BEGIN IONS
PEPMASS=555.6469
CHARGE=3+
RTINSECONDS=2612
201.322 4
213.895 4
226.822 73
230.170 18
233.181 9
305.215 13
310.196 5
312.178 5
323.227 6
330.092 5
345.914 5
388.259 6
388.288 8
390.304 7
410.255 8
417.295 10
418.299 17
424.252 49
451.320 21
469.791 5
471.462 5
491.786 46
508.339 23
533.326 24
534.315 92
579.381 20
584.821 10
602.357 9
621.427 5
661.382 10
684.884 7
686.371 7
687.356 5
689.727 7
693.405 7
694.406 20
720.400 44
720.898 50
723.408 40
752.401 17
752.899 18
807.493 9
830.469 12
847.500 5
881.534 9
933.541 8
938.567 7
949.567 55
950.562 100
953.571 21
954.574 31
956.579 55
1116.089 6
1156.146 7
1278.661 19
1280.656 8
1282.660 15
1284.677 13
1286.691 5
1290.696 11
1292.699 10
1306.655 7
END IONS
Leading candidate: [TMTpro]-TGRLDYM[Oxidation]GK[TMTpro]
Estimated probability: 0.90
PTMs: a TMTpro tag on the N-terminus, oxidation on M7 and a TMTpro tag on K9 | Theoretical neutral mass: 1663.9213 Da | Mass error: -1.4 ppm | Intensity explained: 20% | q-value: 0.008 | Species: Bdellovibrio bacteriovorus | Measured neutral mass: 1663.919 Da
Peaks accounted for:
- 451.320: y1
- 508.339: y2
- 310.196: b3++
- 847.500: b5
- 424.252: b5++
- 602.357: b3-NH3
- 830.469: b5-NH3
- 534.315: precursor-CH4SO+++
- 305.215: cleaved tag

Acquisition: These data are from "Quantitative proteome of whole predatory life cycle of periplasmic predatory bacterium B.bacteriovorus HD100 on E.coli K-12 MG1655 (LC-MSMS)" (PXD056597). Origin (species): Bdellovibrio bacteriovorus HD100. The digesting enzyme was trypsin. What were the spectra measured on? Orbitrap Fusion Lumos.